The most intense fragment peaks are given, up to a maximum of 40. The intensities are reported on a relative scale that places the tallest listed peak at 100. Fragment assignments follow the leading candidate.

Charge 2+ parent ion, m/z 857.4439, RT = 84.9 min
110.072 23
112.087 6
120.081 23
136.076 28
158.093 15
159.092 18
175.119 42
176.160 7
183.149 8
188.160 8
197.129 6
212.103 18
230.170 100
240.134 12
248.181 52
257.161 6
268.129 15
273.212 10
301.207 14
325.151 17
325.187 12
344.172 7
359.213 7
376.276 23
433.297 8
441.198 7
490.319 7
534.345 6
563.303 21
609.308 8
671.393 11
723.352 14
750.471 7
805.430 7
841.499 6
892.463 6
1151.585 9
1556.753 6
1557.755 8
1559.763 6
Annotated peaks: y1 +R = 175.119; y6 = 723.352; y10 = 1151.585; b1 +(+229.16)-A = 301.207; b3 +FD = 563.303; b5 +LE = 805.430; b6 +S = 892.463; y1-NH3 = 158.093; y2-NH3 = 344.172; a1 = 273.212; immonium R-NH3 = 112.087; immonium F = 120.081; immonium Y = 136.076; immonium W = 159.092; whole tag = 230.170
Call: (+229.16)-AFDLESVAGAYWR
Reliability: very high
Runners-up: none in contention
Modifications: a TMT 6/10/11-plex tag on the N-terminus; Theoretical neutral mass: 1712.8725 Da; Precursor error: +0.4 ppm; Bond coverage: 6 of 12; Neutral mass: 1712.873 Da

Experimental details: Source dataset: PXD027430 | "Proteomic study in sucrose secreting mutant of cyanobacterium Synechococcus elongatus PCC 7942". The sample under study is from Synechococcus elongatus PCC 7942 = FACHB-805. Sample details: strain: PCC 7942. Protein cleavage by trypsin. Mass spectrometer used: Q Exactive HF.